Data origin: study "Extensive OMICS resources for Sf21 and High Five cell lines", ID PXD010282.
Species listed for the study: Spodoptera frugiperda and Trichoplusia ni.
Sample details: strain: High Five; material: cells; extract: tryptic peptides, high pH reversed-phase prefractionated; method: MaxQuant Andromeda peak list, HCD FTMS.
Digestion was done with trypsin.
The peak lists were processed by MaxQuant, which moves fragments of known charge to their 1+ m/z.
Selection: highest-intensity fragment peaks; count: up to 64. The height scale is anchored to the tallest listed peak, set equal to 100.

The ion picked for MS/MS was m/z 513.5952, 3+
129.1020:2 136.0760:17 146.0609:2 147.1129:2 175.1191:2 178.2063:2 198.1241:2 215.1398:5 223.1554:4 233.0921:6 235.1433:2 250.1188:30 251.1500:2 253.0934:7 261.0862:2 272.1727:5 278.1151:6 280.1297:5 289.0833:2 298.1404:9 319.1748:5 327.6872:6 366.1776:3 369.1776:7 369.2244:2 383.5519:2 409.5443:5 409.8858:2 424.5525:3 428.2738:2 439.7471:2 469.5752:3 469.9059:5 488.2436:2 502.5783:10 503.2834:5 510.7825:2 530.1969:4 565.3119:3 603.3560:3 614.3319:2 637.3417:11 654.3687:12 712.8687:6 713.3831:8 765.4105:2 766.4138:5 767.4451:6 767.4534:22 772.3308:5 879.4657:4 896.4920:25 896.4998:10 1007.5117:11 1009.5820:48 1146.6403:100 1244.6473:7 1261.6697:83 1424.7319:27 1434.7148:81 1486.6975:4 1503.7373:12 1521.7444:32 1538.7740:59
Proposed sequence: NYDHIEIPERPR
Confidence in the match: firm
Chemical formula: C67H103N21O21; Theoretical neutral mass: 1537.7637 Da; Share of listed intensity explained: 66%; Protein's organism: Trichoplusia ni; Order not fixed by the main ion series: P8-E9
Explained peaks: y1 (175.1191), y2 (272.1727), y3 (428.2738), y5 (654.3687), y5 2+ (327.6872), y6 (767.4534), y7 (896.4920), y8 (1009.5820), y9 (1146.6403), y10 (1261.6697), y11 (1424.7319), y11 2+ (712.8687), b2 (278.1151), b4 (530.1969), b6 (772.3308), y5-NH3 (637.3417), y5-NH3 2+ (319.1748), y7-NH3 (879.4657), y7-H2O 2+ (439.7471), y9-NH3 2+ (565.3119), y10-NH3 (1244.6473), b2-NH3 (261.0862), a2 (250.1188), prec (1538.7740), int HI-CO (223.1554), int HI (251.1500), int DH (253.0934), int DHI (366.1776), imm(Y) (136.0760)